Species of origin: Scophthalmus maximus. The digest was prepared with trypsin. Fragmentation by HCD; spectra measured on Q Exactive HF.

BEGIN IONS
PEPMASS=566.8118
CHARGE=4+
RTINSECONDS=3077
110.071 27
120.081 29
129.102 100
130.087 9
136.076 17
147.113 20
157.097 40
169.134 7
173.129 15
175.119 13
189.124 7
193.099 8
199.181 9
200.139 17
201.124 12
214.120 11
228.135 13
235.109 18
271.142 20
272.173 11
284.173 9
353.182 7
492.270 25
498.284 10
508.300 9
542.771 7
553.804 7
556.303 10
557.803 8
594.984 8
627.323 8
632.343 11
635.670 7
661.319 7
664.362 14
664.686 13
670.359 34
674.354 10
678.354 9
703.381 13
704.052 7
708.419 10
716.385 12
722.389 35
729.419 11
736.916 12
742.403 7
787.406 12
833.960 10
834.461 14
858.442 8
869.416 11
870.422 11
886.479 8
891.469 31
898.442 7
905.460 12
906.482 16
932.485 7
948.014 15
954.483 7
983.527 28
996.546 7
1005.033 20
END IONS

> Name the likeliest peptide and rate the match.
1. VGVNLDGHFLTKPVNELFHK: almost certain

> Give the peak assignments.
147.113 [y1], 284.173 [y2], 787.406 [y6], 886.479 [y7], 983.527 [y8], 492.270 [y8(2+)], 736.916 [y12(2+)], 833.960 [y14(2+)], 556.303 [y14(3+)], 891.469 [y15(2+)], 948.014 [y16(2+)], 632.343 [y16(3+)], 1005.033 [y17(2+)], 670.359 [y17(3+)], 703.381 [y18(3+)], 722.389 [y19(3+)], 157.097 [b2], 130.087 [y1-17], 353.182 [b4-17], 129.102 [a2], 200.139 [int. NL-28], 214.120 [int. VN], 228.135 [int. NL], 271.142 [int. GVN], 110.071 [H immonium], 120.081 [F immonium], 834.461 [y14(2+) iso1]

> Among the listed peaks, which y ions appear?
y1, y2, y6, y7, y8, y12, y14, y15, y16, y17, y18 and y19.